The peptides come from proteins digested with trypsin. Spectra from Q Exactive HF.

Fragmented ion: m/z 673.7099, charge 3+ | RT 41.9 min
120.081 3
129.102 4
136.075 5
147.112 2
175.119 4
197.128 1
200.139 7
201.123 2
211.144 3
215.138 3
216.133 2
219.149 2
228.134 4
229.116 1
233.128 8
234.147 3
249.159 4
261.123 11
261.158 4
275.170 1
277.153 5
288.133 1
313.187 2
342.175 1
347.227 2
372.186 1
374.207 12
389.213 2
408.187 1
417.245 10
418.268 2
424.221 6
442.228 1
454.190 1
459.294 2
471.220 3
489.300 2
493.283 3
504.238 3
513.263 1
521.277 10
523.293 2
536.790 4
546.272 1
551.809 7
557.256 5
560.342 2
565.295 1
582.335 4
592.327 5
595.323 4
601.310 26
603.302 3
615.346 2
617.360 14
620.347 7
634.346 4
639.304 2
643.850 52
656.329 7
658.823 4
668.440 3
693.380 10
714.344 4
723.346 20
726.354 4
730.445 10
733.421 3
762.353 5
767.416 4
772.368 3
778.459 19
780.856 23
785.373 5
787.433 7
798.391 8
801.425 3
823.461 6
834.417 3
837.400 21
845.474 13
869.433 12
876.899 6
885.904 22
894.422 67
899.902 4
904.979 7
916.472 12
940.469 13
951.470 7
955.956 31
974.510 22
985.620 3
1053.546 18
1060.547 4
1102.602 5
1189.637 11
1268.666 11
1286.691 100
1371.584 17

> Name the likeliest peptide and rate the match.
IPYIFVPSKEDLGAAALSK
P(correct): 0.99
Other contenders: none close

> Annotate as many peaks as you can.
ion	m/z
y(1)	147.11
y(2)	234.15
y(3)	347.23
y(4)	418.27
y(5)	489.30
y(6)	560.34
y(7)	617.36
y(8)	730.45
y(9)	845.47
y(10)	974.51
y(11)	1102.60
y(11)(2+)	551.81
y(12)	1189.64
y(12)(2+)	595.32
y(13)	1286.69
y(13)(2+)	643.85
y(14)(2+)	693.38
y(16)(2+)	823.46
y(17)(2+)	904.98
b(2)	211.14
b(3)	374.21
b(6)	733.42
b(15)(2+)	801.43
y(1)-18	129.10
y(2)-18	216.13
y(4)-17(2+)	201.12
y(13)-18	1268.67
int. PSK	313.19
int. YIF	424.22
int. PSKE	442.23
int. PYIF	521.28
int. YIFV	523.29
int. PSKED	557.26
int. PYIFV	620.35
imm. F	120.08
imm. Y	136.08

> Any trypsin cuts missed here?
The number of missed sites is 1: after K9.